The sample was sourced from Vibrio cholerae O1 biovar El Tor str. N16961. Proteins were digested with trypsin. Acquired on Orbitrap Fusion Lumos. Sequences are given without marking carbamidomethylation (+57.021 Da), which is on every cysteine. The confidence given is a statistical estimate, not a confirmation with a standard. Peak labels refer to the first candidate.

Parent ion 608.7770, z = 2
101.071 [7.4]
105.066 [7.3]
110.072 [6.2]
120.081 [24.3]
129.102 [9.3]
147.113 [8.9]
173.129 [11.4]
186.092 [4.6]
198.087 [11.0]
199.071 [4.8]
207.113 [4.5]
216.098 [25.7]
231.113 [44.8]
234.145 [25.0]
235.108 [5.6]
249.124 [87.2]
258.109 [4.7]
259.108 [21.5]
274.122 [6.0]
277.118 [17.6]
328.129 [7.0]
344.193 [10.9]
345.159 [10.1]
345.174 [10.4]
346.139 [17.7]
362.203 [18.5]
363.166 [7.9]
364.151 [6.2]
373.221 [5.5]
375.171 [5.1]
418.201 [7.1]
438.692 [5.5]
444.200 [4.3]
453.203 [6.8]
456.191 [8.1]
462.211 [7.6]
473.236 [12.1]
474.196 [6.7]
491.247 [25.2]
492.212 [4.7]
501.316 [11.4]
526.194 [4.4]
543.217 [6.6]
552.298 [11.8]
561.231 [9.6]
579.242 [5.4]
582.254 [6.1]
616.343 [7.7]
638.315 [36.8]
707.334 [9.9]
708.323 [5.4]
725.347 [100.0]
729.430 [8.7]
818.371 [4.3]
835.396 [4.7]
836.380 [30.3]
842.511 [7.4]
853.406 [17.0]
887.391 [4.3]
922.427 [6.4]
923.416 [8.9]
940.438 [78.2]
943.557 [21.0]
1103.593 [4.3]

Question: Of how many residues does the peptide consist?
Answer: The peptide has 10 residues.

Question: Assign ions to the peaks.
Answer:
  101.07 imm(Q)
  120.08 imm(F)
  129.10 y1-H2O
  147.11 y1
  198.09 int(SQ-H2O)
  207.11 int(FS-CO)
  216.10 int(SQ)
  234.15 y2
  235.11 int(FS)
  249.12 a2
  258.11 int(EQ)
  259.11 b2-H2O
  277.12 b2
  344.19 y3-H2O
  345.16 int(FSQ-H2O)
  345.17 y3-NH3
  346.14 b3-H2O
  362.20 y3
  363.17 int(FSQ)
  364.15 b3
  418.20 y7-H2O++
  462.21 y8-NH3++
  473.24 y4-H2O
  474.20 b4-H2O
  491.25 y4
  492.21 b4
  561.23 b5-H2O
  579.24 b5
  638.32 y5
  707.33 y6-H2O
  708.32 y6-NH3
  725.35 y6
  835.40 y7-H2O
  836.38 y7-NH3
  853.41 y7
  922.43 y8-H2O
  923.42 y8-NH3
  940.44 y8

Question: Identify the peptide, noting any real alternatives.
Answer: EFSQSFEQSK (prob. 0.99)

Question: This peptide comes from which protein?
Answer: Zinc ribbon-containing protein (VC_0957, Q9KTE5), residues 61 to 70.

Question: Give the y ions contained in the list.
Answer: y1, y2, y3, y4, y5, y6, y7 and y8.

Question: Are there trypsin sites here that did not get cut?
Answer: Count: 0.